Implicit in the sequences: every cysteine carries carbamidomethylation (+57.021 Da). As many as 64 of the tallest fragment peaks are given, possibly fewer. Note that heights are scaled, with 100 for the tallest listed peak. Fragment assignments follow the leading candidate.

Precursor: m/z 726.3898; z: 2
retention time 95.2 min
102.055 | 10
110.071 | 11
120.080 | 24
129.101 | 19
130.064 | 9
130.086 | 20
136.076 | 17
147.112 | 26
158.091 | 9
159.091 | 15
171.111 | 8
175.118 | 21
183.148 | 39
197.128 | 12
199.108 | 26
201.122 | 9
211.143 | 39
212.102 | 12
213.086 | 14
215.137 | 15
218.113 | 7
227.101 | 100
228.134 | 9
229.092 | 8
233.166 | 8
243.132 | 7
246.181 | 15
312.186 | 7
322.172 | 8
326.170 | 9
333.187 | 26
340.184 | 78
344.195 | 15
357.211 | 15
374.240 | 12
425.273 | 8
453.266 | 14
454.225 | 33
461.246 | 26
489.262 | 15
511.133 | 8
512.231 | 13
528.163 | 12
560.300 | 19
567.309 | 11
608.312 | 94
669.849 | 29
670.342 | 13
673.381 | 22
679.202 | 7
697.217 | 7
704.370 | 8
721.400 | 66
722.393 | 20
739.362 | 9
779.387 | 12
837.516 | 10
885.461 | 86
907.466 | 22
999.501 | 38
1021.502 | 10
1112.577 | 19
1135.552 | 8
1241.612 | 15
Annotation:
147.112 y1 +K
246.181 y2 +V
374.240 y3 +Q
489.262 y4 +D
560.300 y5 +A
673.381 y6 +L
885.461 y8 +PD
999.501 y9 +N
1112.577 y10 +I
1241.612 y11 +E
669.849 y12^2 +P
211.143 b2 +LP
340.184 b3 +E
453.266 b4 +I
567.309 b5 +N
779.387 b7 +PD
129.101 y1-18
130.086 y1-17
357.211 y3-17
322.172 b3-18
183.148 a2
312.186 a3
425.273 a4
326.170 PDL internal
454.225 PEIN internal
512.231 PDLAD internal
102.055 imm(E)
Best hit: LPEINPDLADQVK [confident]
PTMs: none
Theoretical neutral mass: 1450.7668 Da
Error: -1.2 ppm
Backbone bonds with an ion: 11 of 12
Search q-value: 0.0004
Observed mass: 1450.765 Da
Stretches of unproven order: P6-D7

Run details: Digestion was done with trypsin. Instrument = Q Exactive; fragmentation = HCD.